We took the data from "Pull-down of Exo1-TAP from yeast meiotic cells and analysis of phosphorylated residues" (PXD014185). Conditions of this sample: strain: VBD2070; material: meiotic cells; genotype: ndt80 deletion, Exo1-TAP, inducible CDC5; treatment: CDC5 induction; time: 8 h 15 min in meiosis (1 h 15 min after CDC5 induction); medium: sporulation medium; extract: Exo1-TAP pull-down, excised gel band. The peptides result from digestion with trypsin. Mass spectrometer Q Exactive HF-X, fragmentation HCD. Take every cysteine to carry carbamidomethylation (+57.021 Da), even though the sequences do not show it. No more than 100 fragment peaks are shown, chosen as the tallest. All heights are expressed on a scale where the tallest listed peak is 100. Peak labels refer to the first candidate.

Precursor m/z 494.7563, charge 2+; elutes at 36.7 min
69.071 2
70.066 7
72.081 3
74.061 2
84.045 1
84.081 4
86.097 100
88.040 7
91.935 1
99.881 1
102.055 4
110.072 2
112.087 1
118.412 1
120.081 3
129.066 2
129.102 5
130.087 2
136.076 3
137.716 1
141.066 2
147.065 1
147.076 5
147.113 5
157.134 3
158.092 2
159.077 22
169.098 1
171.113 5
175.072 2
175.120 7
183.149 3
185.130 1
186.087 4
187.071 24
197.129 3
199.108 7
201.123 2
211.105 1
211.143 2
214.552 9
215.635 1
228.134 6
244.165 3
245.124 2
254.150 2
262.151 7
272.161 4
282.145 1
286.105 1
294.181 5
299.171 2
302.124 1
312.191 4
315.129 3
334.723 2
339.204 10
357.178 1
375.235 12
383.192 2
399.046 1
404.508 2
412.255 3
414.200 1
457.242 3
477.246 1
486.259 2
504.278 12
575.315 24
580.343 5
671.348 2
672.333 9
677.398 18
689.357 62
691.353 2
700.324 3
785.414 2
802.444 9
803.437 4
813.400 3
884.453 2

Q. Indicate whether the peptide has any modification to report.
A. Modifications to report: none.

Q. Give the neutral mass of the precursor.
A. 987.498 Da, obtained as 2 × (m/z − 1.00728).

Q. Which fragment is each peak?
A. immonium E-H2O (84.045), immonium L/I (86.097), a1 (88.040), immonium E (102.055), immonium R-NH3 (112.087), int. AI-CO (157.134), y1-NH3 (158.092), a2 (159.077), y1 (175.120), int. AI (185.130), int. NA (186.087), b2 (187.071), int. IS (201.123), int. IN (228.134), y2-NH3 (245.124), y2 (262.151), a3 (272.161), b3-H2O (282.145), int. AIN (299.171), int. NAE (315.129), y3 (375.235), b4 (414.200), y4 (504.278), y5 (575.315), y6-H2O (671.348), y6-NH3 (672.333), y6 (689.357), y7-NH3 (785.414), y7 (802.444)

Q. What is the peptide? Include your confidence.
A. DAINAEISR (99%)

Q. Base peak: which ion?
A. The peak at m/z 86.097 is assigned to immonium L/I, which represents the immonium ion of leucine or isoleucine.

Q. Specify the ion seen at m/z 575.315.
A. m/z 575.315 corresponds to y5, i.e. the last 5 residues (AEISR), charge 1+.